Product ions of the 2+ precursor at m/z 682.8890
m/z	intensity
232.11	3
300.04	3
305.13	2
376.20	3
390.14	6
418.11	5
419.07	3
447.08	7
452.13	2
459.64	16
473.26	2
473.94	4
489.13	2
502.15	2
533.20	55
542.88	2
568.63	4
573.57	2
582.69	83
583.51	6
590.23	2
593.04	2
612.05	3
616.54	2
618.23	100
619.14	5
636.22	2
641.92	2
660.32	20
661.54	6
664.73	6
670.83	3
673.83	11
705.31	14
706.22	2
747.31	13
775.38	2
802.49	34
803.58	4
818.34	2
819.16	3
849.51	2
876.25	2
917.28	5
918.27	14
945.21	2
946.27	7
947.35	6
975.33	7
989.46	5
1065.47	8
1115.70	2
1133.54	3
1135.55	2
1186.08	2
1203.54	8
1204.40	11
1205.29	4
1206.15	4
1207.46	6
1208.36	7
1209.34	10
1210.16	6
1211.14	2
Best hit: [TMTpro]-ALTDLVSEGR [fairly confident]
Chemical formula: C52[13C]7H102N14[15N]2O20 | Calculated mass: 1363.7632 Da | Precursor mass error: +0.2 ppm | Matched intensity: 12% | Backbone bonds with an ion: 5 of 9 | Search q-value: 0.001 | Order taken from the database: L2-T3, V6-E8, G9-R10
Fragment ions: y6 660.32, b4 705.31, p-H2O 2+ 673.83, y9 989.46, b1 376.20, b8 1133.54, y2 232.11, b5 818.34, b3 590.23, b8-H2O 1115.70, b4 13C 706.22

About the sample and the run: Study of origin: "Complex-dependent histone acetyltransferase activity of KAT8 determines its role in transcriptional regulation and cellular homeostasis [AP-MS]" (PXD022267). The biological source of the sample is Homo sapiens. The sample: strain: THP-1; material: cells, anti-FLAG immunoprecipitate; treatment: anti-FLAG pull-down; mixed bait: parental, FLAG-KANSL2, FLAG-KANSL3, FLAG-KAT8. The proteins were cleaved with trypsin. Instrument: Orbitrap Fusion Lumos; fragmentation: CID. Fragment tolerance: 0.5 m/z.